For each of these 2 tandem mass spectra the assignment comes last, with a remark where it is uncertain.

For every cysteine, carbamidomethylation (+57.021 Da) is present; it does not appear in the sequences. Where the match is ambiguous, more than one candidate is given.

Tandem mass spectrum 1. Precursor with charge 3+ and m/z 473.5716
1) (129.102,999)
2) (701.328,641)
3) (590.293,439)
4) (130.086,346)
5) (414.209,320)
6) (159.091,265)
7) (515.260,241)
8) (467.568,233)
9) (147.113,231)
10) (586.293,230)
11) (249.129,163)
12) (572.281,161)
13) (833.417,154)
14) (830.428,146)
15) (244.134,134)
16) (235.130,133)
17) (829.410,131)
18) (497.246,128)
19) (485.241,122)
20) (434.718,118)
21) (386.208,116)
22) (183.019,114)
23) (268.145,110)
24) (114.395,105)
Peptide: RQETADKWQEK
Probability correct: 99%
Mods: none; Theoretical neutral mass: 1417.6950 Da; Error: -1.4 ppm; Bonds covered: 7 of 10; Species: Mus musculus
Labelled peaks:
147.113,y1
590.293,y4
833.417,y6
414.209,b3
515.260,b4
586.293,b5
701.328,b6
829.410,b7
572.281,b9^2+
129.102,y1-18
130.086,y1-17
268.145,b2-17
497.246,b4-18
249.129,b4-18^2+
467.568,prec-18^3+
159.091,Imm-W

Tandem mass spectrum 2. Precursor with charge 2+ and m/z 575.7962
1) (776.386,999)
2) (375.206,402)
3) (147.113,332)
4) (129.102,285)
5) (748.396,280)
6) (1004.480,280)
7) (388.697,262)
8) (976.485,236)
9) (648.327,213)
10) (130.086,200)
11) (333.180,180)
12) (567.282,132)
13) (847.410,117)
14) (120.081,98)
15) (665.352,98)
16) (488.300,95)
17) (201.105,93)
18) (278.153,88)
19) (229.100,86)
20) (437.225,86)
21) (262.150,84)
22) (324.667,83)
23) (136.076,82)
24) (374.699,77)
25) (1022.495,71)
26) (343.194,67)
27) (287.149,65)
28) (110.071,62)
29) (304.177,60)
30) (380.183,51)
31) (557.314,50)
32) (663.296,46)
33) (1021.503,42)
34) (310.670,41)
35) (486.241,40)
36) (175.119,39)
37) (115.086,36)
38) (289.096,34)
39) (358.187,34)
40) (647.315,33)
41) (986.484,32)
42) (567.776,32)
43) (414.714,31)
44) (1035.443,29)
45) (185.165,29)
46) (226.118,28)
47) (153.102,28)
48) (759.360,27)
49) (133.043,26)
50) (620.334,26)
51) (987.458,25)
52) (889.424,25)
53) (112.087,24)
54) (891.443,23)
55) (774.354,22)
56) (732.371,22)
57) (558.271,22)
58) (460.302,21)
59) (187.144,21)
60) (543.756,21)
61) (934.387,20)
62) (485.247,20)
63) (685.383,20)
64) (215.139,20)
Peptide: FRLACQPMK
Probability correct: 50%
Also possible: FRALCQPMK (25%)
The order of two neighbouring residues is in doubt.
Labelled peaks (best match):
147.113,y1
278.153,y2
375.206,y3
663.296,y5
847.410,y7
304.177,b2
488.300,b4
648.327,b5
324.667,b5^2+
776.386,b6
388.697,b6^2+
437.225,b7^2+
1004.480,b8
129.102,y1-18
130.086,y1-17
486.241,y4-17
287.149,b2-17
759.360,b6-17
380.183,b6-17^2+
987.458,b8-17
460.302,a4
620.334,a5
748.396,a6
976.485,a8
567.282,prec-17^2+
201.105,int(PM-28)
226.118,int(QP)
229.100,int(PM)
289.096,int(CQ)
112.087,Imm-R-17
120.081,Imm-F
133.043,Imm-C(cam)

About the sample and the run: Species listed for the study: Homo sapiens and Mus musculus. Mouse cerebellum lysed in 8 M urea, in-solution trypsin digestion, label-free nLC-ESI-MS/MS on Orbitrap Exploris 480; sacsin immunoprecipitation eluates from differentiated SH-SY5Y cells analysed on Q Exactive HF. Sample details: strain: C57BL/6; material: cerebellum; genotype: wild type; extract: whole tissue lysate (8 M urea); method: Orbitrap Exploris 480. Protease used: trypsin. Fragmentation | HCD.